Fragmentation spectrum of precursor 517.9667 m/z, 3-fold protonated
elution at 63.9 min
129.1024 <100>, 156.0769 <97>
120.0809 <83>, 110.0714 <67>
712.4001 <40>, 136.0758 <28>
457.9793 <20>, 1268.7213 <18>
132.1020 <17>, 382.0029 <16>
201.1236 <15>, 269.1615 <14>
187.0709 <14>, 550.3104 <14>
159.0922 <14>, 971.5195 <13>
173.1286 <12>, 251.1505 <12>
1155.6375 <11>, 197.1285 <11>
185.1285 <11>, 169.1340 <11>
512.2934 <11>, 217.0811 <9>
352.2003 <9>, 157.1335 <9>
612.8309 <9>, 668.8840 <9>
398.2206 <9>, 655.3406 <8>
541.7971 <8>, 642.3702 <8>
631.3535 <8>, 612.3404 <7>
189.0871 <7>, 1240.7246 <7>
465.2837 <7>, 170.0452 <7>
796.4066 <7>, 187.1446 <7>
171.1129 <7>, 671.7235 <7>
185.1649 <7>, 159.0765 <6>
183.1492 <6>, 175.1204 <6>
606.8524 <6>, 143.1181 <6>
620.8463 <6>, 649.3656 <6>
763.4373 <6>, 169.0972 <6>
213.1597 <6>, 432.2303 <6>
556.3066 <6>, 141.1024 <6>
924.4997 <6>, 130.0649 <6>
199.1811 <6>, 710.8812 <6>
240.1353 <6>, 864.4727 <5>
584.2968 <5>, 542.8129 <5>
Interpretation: KSILRDALSDLALH 0.99
Calculated monoisotopic mass: 1550.8780 Da; Share of listed intensity explained: 32%; Bond coverage: 8 of 13; Protein match: T-complex protein 1 subunit delta (CCT4, P50991)
Explained peaks:
156.0769  y1
110.0714  immonium H
712.4001  y13 2+
269.1615  y2
550.3104  b10 2+
251.1505  y2-H2O
512.2934  p-NH3 3+
668.8840  y12 2+
655.3406  y6
541.7971  b10-NH3 2+
642.3702  b12 2+
612.3404  y11 2+
606.8524  b11 2+

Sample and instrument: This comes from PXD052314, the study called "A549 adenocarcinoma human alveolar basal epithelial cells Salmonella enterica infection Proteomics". Species listed for the study: Escherichia coli and Homo sapiens. Experimental condition: strain: A549; material: cells. A protease was not used on the sample before the peptides were measured. The mass spectrometer used was Orbitrap Exploris 480, with HCD as the fragmentation method.